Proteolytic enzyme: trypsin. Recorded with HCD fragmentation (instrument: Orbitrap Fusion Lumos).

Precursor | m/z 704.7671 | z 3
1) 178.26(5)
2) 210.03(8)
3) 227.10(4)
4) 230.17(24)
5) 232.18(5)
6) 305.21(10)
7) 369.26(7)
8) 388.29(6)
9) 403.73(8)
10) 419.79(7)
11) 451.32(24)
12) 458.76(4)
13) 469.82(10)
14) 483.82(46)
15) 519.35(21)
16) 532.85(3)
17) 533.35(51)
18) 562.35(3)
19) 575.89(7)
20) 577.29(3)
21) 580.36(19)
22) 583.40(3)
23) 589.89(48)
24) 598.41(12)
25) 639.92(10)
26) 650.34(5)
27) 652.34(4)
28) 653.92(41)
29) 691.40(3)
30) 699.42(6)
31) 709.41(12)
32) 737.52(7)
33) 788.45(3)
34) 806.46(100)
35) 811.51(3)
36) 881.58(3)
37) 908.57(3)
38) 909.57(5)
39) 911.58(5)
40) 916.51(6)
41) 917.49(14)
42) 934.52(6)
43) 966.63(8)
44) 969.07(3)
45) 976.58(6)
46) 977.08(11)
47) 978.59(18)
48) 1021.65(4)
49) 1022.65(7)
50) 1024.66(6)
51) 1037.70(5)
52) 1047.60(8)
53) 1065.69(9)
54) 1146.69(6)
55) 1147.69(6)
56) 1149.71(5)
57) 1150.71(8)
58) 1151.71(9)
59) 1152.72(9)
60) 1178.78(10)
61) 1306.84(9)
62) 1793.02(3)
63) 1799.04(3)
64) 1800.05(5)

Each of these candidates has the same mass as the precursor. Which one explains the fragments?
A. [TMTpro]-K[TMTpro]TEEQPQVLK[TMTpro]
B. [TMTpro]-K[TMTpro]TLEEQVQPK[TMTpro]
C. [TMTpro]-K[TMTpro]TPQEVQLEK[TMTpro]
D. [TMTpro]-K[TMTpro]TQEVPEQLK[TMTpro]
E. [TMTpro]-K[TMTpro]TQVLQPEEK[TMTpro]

Option E.

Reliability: high, 99%
Annotated peaks:
* 806.46 = y4
* 533.35 = b4^2+
* 589.89 = b5^2+
* 483.82 = b3^2+
* 653.92 = b6^2+
* 451.32 = y1
* 580.36 = y2
* 917.49 = y5-17
* 709.41 = y3
* 305.21 = tag ion
* 1178.78 = b5
* 1306.84 = b6
* 1065.69 = b4
* 1047.60 = y6
* 966.63 = b3
* 403.73 = y4^2+
* 737.52 = b1
* 369.26 = b1^2+
* 419.79 = b2^2+
* 934.52 = y5
* 916.51 = y5-18
* 1037.70 = a4
* 227.10 = internal PE
* 458.76 = y5-18^2+
* 691.40 = y3-18
* 562.35 = y2-18
* 788.45 = y4-18